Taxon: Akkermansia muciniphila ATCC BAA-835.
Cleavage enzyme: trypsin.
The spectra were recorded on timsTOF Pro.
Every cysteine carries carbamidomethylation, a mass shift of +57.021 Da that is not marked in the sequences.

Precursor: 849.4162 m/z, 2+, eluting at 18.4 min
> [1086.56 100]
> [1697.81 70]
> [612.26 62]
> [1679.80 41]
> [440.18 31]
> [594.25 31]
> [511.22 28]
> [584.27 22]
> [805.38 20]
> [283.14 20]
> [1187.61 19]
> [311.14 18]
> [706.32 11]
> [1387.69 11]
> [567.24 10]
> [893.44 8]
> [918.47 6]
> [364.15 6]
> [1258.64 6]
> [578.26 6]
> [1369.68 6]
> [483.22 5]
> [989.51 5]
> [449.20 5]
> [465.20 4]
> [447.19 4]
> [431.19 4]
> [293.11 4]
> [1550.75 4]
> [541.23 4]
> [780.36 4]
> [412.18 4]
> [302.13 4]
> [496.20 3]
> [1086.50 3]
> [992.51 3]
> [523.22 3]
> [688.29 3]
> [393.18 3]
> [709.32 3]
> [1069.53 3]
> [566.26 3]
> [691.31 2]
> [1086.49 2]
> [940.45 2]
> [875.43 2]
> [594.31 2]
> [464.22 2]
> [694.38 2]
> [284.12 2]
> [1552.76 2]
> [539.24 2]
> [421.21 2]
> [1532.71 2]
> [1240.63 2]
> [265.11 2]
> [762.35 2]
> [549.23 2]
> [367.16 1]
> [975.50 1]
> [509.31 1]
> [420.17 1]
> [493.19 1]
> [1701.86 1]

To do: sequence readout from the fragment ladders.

In neutral form, the 2+ precursor at m/z 849.4162 has a mass of 1696.818 Da.

In the y series, reading runs from the C-terminus and begins at water plus a proton (19.018):
y ion 393.18: +374.16 = residues not identified by this step
y ion 464.22: +71.04 = A
y ion 578.26: +114.04 = N
y ion 706.32: +128.06 = Q
y ion 805.38: +99.06 = V
y ion 918.47: +113.09 = L/I
y ion 989.51: +71.04 = A
y ion 1086.56: +97.05 = P
y ion 1187.61: +101.05 = T
y ion 1258.64: +71.03 = A
y ion 1387.69: +129.05 = E
y ion 1550.75: +163.06 = Y
Difference between MH+ and the last y ion: 147.08 = F

The b series goes from the N-terminus, and its starting value is a proton (1.007):
b2 311.14: +310.13 = possibly F + Y
b3 440.18: +129.04 = E
b4 511.22: +71.04 = A
b5 612.26: +101.04 = T
b6 709.32: +97.06 = P
b7 780.36: +71.04 = A
b8 893.44: +113.08 = L/I
b9 992.51: +99.07 = V

These steps get as far as FYEATPALVQNA[374.16 Da], leaving the gaps open. L = Leu or Ile.

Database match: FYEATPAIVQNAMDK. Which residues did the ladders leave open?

Gap 374.16 -> MDK (374.162)
Calculated mass 1696.813 Da; observed 1696.818 Da.

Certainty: 0.99
Fragment assignments: a2 = 283.14; internal EAT-H2O = 284.12; internal YE = 293.11; internal EAT = 302.13; b2 = 311.14; internal YEA = 364.15; y3 = 393.18; a3 = 412.18; b3 = 440.18; y4-NH3 = 447.19; y4 = 464.22; internal YEAT = 465.20; a4 = 483.22; internal PAIVQ = 509.31; b4 = 511.22; y5 = 578.26; a5 = 584.27; b5-H2O = 594.25; y11++ = 594.31; b5 = 612.26; b6-H2O = 691.31; y6 = 706.32; b6 = 709.32; b7-H2O = 762.35; b7 = 780.36; y7 = 805.38; b8-H2O = 875.43; b8 = 893.44; y8 = 918.47; y9 = 989.51; b9 = 992.51; y10-NH3 = 1069.53; y10 = 1086.56; y11 = 1187.61; y12-H2O = 1240.63; y12 = 1258.64; y13-H2O = 1369.68; y13 = 1387.69; y14 = 1550.75; prec = 1697.81